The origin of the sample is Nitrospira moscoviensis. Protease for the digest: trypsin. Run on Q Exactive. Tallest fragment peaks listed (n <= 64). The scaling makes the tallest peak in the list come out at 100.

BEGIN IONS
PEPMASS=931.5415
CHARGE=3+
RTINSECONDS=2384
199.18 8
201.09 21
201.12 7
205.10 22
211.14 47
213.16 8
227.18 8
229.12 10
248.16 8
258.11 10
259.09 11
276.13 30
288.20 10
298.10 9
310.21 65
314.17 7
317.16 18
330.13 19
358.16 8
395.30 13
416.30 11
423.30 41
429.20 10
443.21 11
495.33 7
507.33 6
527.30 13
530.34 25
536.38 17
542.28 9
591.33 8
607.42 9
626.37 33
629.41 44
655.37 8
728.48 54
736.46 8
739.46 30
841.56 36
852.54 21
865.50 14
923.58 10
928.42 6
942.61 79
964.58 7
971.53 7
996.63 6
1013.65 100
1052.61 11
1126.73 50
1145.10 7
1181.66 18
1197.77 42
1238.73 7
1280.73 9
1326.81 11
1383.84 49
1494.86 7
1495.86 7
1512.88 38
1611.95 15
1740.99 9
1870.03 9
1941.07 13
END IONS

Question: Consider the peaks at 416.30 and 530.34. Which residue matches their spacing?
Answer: Subtraction gives 114.04, which matches the residue mass of asparagine (N) (114.04).

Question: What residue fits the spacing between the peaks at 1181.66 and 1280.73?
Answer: With a residue mass of 99.07, valine (V) matches the gap of 99.07.

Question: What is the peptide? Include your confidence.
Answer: MGKPLVIIAEEVEGEALATLVVNKLR
Match confidence: 99%

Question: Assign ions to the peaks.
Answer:
  199.18 int(II-CO)
  201.09 int(AE)
  201.12 int(EV-CO)
  211.14 int(PL)
  213.16 int(LV)
  227.18 int(II)
  229.12 int(EV)
  258.11 int(GEA)
  259.09 int(EE)
  288.20 y2
  310.21 int(PLV)
  314.17 int(IAE)
  317.16 b3
  330.13 int(AEE)
  358.16 int(EEV)
  416.30 y3
  423.30 int(PLVI)
  429.20 int(AEEV)
  443.21 int(IAEE)
  507.33 y9++
  527.30 b5
  530.34 y4
  536.38 int(PLVII)
  591.33 b11++
  607.42 int(PLVIIA)
  626.37 b6
  629.41 y5
  728.48 y6
  739.46 b7
  841.56 y7
  852.54 b8
  923.58 b9
  942.61 y8
  996.63 y9-NH3
  1013.65 y9
  1052.61 b10
  1126.73 y10
  1181.66 b11
  1197.77 y11
  1238.73 y23++
  1280.73 b12
  1326.81 y12
  1383.84 y13
  1494.86 y14-H2O
  1495.86 y14-NH3
  1512.88 y14
  1611.95 y15
  1740.99 y16
  1870.03 y17
  1941.07 y18

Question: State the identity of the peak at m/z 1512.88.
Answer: The ion y14 accounts for m/z 1512.88: the last 14 residues (EGEALATLVVNKLR), charge 1+.